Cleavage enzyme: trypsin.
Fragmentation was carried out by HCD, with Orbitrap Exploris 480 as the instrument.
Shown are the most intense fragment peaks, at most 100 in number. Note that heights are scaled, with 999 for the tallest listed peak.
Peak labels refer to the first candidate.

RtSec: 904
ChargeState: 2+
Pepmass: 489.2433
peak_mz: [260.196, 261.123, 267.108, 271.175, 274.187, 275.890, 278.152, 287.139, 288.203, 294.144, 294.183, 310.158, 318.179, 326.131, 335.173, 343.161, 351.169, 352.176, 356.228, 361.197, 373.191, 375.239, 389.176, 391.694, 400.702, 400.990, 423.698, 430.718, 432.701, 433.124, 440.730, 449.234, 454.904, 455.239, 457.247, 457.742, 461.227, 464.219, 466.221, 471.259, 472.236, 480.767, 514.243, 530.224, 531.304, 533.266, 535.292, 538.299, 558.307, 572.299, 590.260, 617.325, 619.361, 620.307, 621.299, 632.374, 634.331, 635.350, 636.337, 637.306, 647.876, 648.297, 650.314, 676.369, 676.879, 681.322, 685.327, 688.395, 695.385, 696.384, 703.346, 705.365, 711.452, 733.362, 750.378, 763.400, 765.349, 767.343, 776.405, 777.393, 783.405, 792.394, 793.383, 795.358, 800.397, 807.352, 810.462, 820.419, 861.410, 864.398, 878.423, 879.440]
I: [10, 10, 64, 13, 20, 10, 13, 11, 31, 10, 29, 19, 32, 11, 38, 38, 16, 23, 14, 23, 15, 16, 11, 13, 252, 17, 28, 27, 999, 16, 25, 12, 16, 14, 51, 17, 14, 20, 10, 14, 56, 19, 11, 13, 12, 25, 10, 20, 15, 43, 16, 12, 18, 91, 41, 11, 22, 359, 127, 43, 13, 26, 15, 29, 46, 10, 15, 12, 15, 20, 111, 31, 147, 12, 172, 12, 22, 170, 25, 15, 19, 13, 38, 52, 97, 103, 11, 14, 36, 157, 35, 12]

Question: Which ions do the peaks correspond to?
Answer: 261.123 = y2-NH3 | 278.152 = y2 | 294.183 = b3-CH4SO | 335.173 = y3 | 343.161 = int GVEG | 400.702 = y8-CH4SO++ | 423.698 = y8-H2O++ | 432.701 = y8++ | 457.247 = precursor-CH4SO++ | 464.219 = y4 | 530.224 = int PM(+15.99)GVE | 620.307 = y6 | 636.337 = b7-CH4SO | 703.346 = y7-CH4SO | 767.343 = y7 | 800.397 = y8-CH4SO | 864.398 = y8

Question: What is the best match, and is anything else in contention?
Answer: IPM(+15.99)GVEGMK
Chance of being right: 99%

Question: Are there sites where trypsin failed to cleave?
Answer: Missed sites: 0.

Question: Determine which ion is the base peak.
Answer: m/z 432.701, ion y8++, the last 8 residues (PMGVEGMK), charge 2+.

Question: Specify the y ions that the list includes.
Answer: y2, y3, y4, y6, y7 and y8.